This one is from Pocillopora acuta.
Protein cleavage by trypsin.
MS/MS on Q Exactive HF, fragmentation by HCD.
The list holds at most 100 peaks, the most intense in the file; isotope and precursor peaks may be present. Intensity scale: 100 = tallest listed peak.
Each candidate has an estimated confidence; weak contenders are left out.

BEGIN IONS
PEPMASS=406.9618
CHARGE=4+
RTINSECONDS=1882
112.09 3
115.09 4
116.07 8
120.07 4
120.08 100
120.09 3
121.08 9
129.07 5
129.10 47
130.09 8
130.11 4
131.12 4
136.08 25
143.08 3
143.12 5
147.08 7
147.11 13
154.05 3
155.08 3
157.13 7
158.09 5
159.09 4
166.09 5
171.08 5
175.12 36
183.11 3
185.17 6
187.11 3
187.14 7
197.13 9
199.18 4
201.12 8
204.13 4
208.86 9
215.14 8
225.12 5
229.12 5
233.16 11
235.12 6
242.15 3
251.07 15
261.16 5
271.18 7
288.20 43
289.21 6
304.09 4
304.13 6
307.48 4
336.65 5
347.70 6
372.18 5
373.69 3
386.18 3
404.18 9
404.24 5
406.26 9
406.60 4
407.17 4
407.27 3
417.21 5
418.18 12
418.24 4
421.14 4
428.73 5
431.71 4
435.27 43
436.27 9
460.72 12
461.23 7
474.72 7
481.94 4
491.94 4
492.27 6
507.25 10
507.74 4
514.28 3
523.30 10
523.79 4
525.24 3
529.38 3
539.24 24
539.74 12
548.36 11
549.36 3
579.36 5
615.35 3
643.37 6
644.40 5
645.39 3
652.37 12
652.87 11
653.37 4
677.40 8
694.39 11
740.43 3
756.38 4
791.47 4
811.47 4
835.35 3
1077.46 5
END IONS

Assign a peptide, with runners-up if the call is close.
{"SSM(+15.99)GHRYIELFLR": "almost certain"}

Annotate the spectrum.
120.08,imm F
435.27,y(3)+
288.20,y(2)+
175.12,y(1)+
136.08,imm Y
539.24,b(9)++
418.18,b(7)++
652.37,y(10)++
539.74,b(9)++ M+1
233.16,internal-LF-CO
548.36,y(4)+
652.87,y(10)++ M+1
436.27,y(3)+ M+1
121.08,imm F M+1
677.40,y(5)+
474.72,b(8)++
147.08,a(2)+
271.18,y(2)-NH3+
643.37,y(10)-H2O++
289.21,y(2)+ M+1
261.16,internal-LF
158.09,y(1)-NH3+
336.65,b(6)++
1077.46,b(9)+
304.09,b(3)-H2O+
418.24,y(3)-NH3+
549.36,y(4)+ M+1
615.35,y(9)-NH3++
835.35,b(7)+
112.09,imm R-NH3

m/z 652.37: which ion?
The ion observed at m/z 652.37 is y(10)++. It represents the last 10 residues (GHRYIELFLR), charge 2+.

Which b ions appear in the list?
b6, b7, b8 and b9.

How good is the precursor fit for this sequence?
Using the theoretical m/z of 406.9621, one obtains an error of -0.6 ppm.

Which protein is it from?
RRM domain-containing protein (pdam_00004046, A0A3M6UC51, Pocillopora damicornis), residues 370 to 382 (not unique: other genes encoding it, 1).